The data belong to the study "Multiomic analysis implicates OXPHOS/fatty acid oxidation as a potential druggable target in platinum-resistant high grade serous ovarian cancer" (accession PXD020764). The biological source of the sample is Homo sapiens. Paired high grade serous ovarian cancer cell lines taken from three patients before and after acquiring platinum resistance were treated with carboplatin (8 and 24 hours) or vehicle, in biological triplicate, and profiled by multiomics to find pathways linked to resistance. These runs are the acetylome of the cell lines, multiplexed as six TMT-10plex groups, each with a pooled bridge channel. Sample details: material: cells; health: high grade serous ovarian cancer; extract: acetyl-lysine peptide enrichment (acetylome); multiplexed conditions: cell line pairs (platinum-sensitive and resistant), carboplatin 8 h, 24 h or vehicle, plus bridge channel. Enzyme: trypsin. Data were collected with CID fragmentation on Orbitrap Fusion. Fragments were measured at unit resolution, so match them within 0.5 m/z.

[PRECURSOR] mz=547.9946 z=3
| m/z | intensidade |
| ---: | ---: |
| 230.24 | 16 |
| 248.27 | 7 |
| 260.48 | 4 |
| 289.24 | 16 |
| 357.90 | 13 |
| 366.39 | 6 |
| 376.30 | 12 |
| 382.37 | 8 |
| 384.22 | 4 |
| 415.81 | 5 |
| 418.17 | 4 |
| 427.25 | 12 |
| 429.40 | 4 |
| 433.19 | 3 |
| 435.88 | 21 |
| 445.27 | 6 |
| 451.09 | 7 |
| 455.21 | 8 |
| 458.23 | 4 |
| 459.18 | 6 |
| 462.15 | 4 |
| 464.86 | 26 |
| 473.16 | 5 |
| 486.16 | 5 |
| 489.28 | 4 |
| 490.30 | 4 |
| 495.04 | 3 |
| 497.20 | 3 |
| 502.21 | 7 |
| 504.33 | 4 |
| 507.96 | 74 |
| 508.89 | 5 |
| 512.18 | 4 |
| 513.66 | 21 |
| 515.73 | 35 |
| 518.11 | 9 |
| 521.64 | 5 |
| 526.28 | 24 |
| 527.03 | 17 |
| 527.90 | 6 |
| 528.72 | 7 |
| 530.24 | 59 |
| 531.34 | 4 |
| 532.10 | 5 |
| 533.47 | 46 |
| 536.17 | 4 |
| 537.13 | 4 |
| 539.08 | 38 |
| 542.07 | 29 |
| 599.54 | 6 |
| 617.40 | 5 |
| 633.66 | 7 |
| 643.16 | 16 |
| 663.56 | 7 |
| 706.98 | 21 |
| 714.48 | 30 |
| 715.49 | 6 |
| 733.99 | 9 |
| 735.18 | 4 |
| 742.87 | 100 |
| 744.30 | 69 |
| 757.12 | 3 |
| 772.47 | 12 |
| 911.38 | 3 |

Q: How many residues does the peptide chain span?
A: It has 10 residues.

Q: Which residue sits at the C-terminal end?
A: Lysine (K)

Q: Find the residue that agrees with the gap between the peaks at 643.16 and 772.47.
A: Between the peaks lies a gap of 129.31, matching glutamate (E), for which the residue mass is 129.04.

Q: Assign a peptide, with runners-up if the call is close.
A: [TMT6plex]-SQTPERPAK[Acetyl]K[TMT6plex] (prob. 98%)

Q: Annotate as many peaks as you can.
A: a1 at 289.24 | y4++ at 357.90 | y1 at 376.30 | y5++ at 435.88 | b2 at 445.27 | b6++ at 464.86 | b7++ at 513.66 | p-H2O+++ at 542.07 | y3 at 617.40 | b4 at 643.16 | y9++ at 663.56 | y4 at 714.48 | y4 iso1 at 715.49 | b5 at 772.47

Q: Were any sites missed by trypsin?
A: No site was missed.

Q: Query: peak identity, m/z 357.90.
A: m/z: 357.90 | Ion: y4++ | Description: the last 4 residues (PAKK), charge 2+

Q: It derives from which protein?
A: Nuclear envelope pore membrane protein POM 121 (POM121, Q96HA1), residues 445 to 454 (other genes whose proteins hold it: 2).

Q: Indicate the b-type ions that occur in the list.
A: b2, b4, b5, b6 and b7.